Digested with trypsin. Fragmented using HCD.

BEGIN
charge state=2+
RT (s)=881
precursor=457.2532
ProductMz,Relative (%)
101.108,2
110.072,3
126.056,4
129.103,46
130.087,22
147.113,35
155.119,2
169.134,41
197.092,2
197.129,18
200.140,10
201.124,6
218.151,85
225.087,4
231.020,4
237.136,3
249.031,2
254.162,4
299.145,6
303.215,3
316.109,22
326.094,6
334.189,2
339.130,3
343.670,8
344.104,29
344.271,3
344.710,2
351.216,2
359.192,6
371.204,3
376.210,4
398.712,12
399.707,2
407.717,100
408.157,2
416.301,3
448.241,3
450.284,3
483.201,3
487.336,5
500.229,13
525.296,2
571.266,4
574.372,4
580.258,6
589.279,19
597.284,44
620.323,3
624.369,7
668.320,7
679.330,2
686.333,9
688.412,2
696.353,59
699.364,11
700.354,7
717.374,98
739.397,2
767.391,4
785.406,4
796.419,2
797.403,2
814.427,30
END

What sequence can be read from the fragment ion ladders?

The precursor at m/z 457.2532, charge 2+, has a neutral mass of 912.492 Da.

y ladder (C-terminus first), start = water + proton (19.018):
y1 147.113: +128.095 = K
y2 218.151: +71.038 = A
y ion 620.323: +402.172 = an unread stretch
y ion 717.374: +97.051 = P
y ion 814.427: +97.053 = P
Mass difference, last y ion to MH+: 99.07 = V

In the b series, reading runs from the N-terminus and begins at a proton (1.007):
b2 197.129: +196.122 = a gap consistent with P + V
b4 450.284: +253.155 = a gap consistent with P + R
b6 696.353: +246.069 = a gap consistent with D + M
b7 767.391: +71.038 = A
Step from the final b ion to the whole peptide (MH+ - H2O): 128.10 = K

b 450.284 plus y 620.323 differs from the neutral mass plus two protons by 156.10 = R

So far the sequence reads VPPR[gap 246.069]AK, with masses in place of the unread parts.

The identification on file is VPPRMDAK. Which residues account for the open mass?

The gap of 246.069 is MD, calculated 246.067.
The peptide's calculated mass is 912.485 Da.

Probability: 99%
Matched peaks: imm. K (101.11) | y1-H2O (129.10) | y1-NH3 (130.09) | y1 (147.11) | a2 (169.13) | b2 (197.13) | y2-H2O (200.14) | y2-NH3 (201.12) | y2 (218.15) | PR internal (254.16) | PPR internal (351.22) | y6++ (359.19) | y7-H2O++ (398.71) | y7++ (407.72) | b4 (450.28) | PRMD internal (500.23) | PRMDA internal (571.27) | PPRMD internal (597.28) | y5 (620.32) | PPRMDA internal (668.32) | b6-NH3 (679.33) | b6 (696.35) | y6-H2O (699.36) | y6-NH3 (700.35) | y6 (717.37) | a7 (739.40) | b7 (767.39) | y7-H2O (796.42) | y7-NH3 (797.40) | y7 (814.43)